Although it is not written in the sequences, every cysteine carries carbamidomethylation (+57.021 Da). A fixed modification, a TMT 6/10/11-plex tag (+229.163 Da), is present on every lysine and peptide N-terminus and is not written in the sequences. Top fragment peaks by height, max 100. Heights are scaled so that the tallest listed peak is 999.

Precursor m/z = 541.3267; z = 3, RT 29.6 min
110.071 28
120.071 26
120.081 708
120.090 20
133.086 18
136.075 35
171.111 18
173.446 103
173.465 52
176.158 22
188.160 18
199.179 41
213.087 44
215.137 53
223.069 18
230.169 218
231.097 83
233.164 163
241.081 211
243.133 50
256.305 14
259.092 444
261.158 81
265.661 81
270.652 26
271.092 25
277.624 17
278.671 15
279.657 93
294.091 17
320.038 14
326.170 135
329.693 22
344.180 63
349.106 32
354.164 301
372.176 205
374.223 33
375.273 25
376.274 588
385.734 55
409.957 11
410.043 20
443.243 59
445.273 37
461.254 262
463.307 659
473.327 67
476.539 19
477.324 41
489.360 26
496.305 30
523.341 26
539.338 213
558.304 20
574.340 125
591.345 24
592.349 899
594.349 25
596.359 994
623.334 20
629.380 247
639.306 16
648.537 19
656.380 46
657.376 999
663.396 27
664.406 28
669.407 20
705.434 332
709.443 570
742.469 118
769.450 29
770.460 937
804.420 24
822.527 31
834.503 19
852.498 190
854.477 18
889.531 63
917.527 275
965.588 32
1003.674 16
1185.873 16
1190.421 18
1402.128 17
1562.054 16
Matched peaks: y1 +K = 376.274, y2 +S = 463.307, y3 +E = 592.349, y4 +I = 705.434, y5 +F = 852.498, y6 +L = 965.588, b2 +GS = 374.223, b3 +S = 461.254, b4 +P = 558.304, b5 +V = 657.376, b6 +L = 770.460, b7 +F = 917.527, y3-H2O = 574.340, b3-H2O = 443.243, a5 = 629.380, a6 = 742.469, a7 = 889.531, internal IE-CO = 215.137, internal LF-CO = 233.164, internal IE = 243.133, internal LF = 261.158, imm(F) = 120.081, tag ion = 230.169
Candidate: GSSPVLFIESK - highly likely
Elemental formula: C69[13C]8H126N14[15N]2O21
Matched intensity: 60%
Bond coverage: 9 of 10
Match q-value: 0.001
Observed mass: 1620.958 Da
Order taken from the database: G1-S2

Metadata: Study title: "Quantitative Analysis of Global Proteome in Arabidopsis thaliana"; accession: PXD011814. Origin (species): Arabidopsis thaliana. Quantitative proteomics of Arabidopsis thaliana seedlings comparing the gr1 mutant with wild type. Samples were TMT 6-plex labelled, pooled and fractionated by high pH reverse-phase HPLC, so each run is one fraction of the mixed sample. Conditions of this sample: material: seedling. Proteolysis was carried out with trypsin. Fragment spectra were generated by HCD and measured on Q Exactive.